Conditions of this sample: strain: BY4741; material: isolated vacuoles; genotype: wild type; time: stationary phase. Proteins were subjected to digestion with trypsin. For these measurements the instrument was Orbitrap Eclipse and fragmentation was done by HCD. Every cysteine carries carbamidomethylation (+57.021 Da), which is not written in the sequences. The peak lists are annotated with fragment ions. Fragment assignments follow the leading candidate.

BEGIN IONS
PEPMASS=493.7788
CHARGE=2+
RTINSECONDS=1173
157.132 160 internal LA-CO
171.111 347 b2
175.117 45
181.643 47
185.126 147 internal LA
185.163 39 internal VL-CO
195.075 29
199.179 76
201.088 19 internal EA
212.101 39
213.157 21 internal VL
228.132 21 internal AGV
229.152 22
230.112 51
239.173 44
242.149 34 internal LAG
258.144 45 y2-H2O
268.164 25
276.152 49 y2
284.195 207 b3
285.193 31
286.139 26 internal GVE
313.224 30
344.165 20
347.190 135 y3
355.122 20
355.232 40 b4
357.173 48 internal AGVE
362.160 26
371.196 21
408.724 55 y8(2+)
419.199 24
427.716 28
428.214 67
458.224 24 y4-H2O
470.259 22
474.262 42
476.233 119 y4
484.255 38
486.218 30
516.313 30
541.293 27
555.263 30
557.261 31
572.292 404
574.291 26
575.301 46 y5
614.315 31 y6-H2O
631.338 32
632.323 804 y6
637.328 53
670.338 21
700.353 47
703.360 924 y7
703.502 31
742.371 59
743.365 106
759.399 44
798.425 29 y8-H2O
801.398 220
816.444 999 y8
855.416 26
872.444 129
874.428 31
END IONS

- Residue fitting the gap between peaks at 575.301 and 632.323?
  Delta = 57.022; match: glycine (G) (residue mass 57.021).

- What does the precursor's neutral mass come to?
  Using (m/z − 1.00728) × 2, the mass is 985.543 Da.

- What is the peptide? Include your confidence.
  AVLAGVEAEK, firm, 99%

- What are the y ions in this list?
  y2, y3, y4, y5, y6, y7 and y8.

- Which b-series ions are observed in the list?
  b2, b3 and b4.

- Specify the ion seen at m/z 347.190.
  The peak at m/z 347.190 belongs to y3, i.e. the last 3 residues (AEK), charge 1+.

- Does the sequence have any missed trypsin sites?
  No, none.